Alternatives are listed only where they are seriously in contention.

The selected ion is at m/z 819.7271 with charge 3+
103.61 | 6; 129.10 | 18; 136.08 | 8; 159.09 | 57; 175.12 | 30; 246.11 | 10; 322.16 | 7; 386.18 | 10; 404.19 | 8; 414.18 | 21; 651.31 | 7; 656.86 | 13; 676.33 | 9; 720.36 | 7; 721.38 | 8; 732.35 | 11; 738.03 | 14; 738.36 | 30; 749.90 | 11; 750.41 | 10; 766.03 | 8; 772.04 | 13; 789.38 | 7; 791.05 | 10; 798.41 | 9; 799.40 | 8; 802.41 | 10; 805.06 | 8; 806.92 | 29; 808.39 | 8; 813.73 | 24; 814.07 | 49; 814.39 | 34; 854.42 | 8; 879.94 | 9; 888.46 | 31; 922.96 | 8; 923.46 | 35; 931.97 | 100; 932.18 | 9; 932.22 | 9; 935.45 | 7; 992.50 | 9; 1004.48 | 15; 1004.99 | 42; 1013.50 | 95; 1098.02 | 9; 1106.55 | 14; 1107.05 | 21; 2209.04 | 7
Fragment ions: 175.12 y1 +R; 656.86 y11 2+; 721.38 y12 2+ +E; 749.90 y13 2+ +G; 806.92 y14 2+ +N; 888.46 y15 2+ +Y; 931.97 y16 2+ +S; 1013.50 y17 2+ +Y; 1106.55 y18 2+ +W; 738.03 y18 3+; 246.11 b3 +SGT; 798.41 y14-NH3 2+; 879.94 y15-NH3 2+; 922.96 y16-H2O 2+; 923.46 y16-NH3 2+; 1004.48 y17-H2O 2+; 1004.99 y17-NH3 2+; 1098.02 y18-NH3 2+; 414.18 b4-H2O; 813.73 prec-H2O 3+; 814.07 prec-NH3 3+; 136.08 imm Y; 159.09 imm W; 738.36 y18 3+ M+1; 1107.05 y18 2+ M+1
What it could be: {"SGTWYSYNGEQLGQGRENVRR": "fairly high"}
Modified residues: none
Molecular formula: C104H157N35O35
Calculated monoisotopic mass: 2456.1581 Da
Error: +0.5 ppm
Explained intensity: 73%
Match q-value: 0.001
Order not fixed by the main ion series: S1-T3, Q11-R20

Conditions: The biological source of the sample is Desulfofundulus sp. TPOSR. The sample: strain: TPOSR (DSM 110707); genome: GCF_011393055.1; material: cells; treatment: lactate (20 mM) as electron donor; time: mid-exponential phase. The proteins underwent trypsin digestion. The mass spectrometer used was Orbitrap Exploris 480, with HCD as the fragmentation method.